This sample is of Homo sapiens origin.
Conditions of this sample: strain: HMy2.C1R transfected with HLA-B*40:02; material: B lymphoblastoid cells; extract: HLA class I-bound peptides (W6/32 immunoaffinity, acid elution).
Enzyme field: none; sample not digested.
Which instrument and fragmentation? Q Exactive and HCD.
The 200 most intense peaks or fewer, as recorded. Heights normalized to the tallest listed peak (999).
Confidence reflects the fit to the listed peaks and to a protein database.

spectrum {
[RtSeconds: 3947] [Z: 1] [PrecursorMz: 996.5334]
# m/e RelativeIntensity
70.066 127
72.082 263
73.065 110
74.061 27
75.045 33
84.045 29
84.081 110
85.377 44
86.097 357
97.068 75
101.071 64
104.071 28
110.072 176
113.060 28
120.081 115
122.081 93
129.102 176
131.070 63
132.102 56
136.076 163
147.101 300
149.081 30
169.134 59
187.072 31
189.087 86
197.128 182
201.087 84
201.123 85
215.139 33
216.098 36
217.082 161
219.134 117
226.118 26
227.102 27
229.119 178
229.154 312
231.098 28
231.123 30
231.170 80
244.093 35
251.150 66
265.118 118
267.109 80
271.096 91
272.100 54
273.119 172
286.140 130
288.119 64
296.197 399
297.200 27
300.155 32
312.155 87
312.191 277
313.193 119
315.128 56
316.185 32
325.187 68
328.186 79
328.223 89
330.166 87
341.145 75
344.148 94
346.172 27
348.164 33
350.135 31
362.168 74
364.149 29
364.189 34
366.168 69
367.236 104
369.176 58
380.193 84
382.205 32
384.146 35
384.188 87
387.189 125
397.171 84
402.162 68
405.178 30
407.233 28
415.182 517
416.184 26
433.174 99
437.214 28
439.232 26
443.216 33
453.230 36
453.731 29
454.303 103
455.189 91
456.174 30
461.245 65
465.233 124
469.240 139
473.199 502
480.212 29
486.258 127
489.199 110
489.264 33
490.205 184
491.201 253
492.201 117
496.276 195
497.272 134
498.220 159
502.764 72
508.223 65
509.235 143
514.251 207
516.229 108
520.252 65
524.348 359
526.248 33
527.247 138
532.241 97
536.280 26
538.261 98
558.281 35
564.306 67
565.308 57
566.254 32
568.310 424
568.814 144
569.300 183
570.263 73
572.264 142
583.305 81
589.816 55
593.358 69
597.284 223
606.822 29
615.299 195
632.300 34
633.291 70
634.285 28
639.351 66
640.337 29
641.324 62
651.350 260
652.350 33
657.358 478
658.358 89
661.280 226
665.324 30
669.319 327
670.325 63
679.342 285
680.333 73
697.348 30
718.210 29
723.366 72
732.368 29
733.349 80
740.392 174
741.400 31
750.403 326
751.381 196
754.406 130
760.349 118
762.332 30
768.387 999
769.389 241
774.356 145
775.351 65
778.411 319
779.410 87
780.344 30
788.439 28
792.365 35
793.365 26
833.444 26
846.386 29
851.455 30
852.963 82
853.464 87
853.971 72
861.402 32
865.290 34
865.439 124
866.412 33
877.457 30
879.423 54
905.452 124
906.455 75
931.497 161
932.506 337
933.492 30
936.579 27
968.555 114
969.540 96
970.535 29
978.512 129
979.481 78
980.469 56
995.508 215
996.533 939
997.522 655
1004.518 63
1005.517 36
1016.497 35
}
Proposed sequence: AESGQPVVPL - 99%
Formula: C44H73N11O15 | Explained intensity: 27% | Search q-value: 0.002 | Source protein: Centrosomal protein 20 (CEP20, Q96NB1) | Position in protein: 75-84 | Species: Homo sapiens | Neutral mass: 995.526 Da | Residues the ladder does not order: A1-E2, G4-Q5, P6-V7
Marked peaks: 70.07 -> immonium P, 72.08 -> immonium V, 84.05 -> immonium E-H2O, 86.10 -> immonium L/I, 101.07 -> immonium Q, 132.10 -> y1, 201.09 -> b2, 229.15 -> y2, 273.12 -> internal SGQ, 288.12 -> b3, 296.20 -> internal PVV, 297.20 -> internal PVV isotope, 325.19 -> internal QPV, 328.22 -> y3, 402.16 -> internal ESGQ, 455.19 -> b5-H2O, 456.17 -> b5-NH3, 473.20 -> b5, 524.35 -> y5, 641.32 -> a7, 669.32 -> b7, 670.33 -> b7 isotope, 740.39 -> a8, 741.40 -> a8 isotope, 768.39 -> b8, 769.39 -> b8 isotope, 865.44 -> b9, 996.53 -> precursor